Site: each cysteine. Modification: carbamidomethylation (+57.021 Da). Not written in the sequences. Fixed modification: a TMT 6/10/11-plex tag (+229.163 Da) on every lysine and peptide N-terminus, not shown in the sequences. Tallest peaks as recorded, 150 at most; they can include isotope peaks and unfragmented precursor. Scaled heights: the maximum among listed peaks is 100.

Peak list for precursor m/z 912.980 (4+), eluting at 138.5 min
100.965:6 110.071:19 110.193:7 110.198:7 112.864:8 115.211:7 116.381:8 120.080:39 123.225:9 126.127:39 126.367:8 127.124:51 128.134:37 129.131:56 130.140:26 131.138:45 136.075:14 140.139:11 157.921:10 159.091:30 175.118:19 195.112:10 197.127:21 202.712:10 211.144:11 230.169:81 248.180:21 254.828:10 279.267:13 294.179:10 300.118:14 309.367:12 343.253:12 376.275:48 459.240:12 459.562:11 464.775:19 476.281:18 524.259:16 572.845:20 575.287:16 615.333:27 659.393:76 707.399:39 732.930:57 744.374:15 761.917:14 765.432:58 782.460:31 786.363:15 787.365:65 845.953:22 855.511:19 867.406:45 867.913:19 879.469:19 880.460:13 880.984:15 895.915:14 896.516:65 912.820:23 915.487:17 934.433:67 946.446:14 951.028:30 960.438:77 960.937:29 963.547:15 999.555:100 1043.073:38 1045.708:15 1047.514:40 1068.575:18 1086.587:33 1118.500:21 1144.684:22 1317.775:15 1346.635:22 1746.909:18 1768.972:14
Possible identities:
#1 SEEPDFITESISSPPISSGTVDKPVDLSTR (highly likely, 90%)
Modifications: only the fixed ones | Theoretical neutral mass: 3647.8824 Da | Intensity explained: 42% | Cleavages seen: 12 of 29 | Taxon: Felis catus | Neutral mass: 3647.891 Da
Peak annotations: imm F (120.080) | tag reporter (126.127) | tag reporter (127.124) | tag reporter (128.134) | tag reporter (129.131) | tag reporter (130.140) | tag reporter (131.138) | y1 (175.118) | whole tag (230.169) | y4 (476.281) | y8(2+) (572.845) | b3 (575.287) | b5 (787.365) | y14(2+) (845.953) | b6 (934.433) | y16(2+) (951.028) | y17(2+) (999.555) | y18(2+) (1043.073) | b7 (1047.514) | y19(2+) (1086.587) | y8 (1144.684) | b10-H2O (1346.635)

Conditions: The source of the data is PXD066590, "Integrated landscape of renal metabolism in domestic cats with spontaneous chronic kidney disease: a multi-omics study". Organism(s): Felis catus. The sample: material: kidney cortex. Proteolytic enzyme: trypsin. The data come from Orbitrap Fusion Lumos.